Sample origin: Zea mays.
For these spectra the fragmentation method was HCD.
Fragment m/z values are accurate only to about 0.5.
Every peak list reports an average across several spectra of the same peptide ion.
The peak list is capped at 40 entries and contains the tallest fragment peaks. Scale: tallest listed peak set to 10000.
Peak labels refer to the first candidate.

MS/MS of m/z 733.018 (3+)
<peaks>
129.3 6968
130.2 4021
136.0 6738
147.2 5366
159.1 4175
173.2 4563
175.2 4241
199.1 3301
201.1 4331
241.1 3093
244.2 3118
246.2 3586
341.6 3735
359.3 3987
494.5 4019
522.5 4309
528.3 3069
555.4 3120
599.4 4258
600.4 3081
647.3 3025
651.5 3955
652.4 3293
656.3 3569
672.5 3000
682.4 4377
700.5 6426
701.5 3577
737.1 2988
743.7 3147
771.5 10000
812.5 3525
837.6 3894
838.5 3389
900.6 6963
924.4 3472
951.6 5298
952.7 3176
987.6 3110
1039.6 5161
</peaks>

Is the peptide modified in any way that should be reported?
Nope.

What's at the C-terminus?
K = lysine.

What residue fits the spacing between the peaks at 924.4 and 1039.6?
The step is 115.2; aspartate (D) has residue mass 115.0 and matches it.

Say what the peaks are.
147.2 [y1] | 246.2 [y2] | 359.3 [y3] | 522.5 [y4] | 651.5 [y5] | 837.6 [y6] | 924.4 [y7] | 1039.6 [y8] | 528.3 [b5] | 599.4 [b6] | 700.5 [b7] | 771.5 [b8] | 900.6 [b9] | 159.1 [immonium W] | 701.5 [b7 isotope]

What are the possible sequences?
RQAATATAEEEDSWEYLVK (confidence 99%)

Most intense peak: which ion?
m/z 771.5 corresponds to b8, i.e. the first 8 residues (RQAATATA), charge 1+.

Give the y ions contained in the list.
y1, y2, y3, y4, y5, y6, y7 and y8.

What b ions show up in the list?
b5, b6, b7, b8 and b9.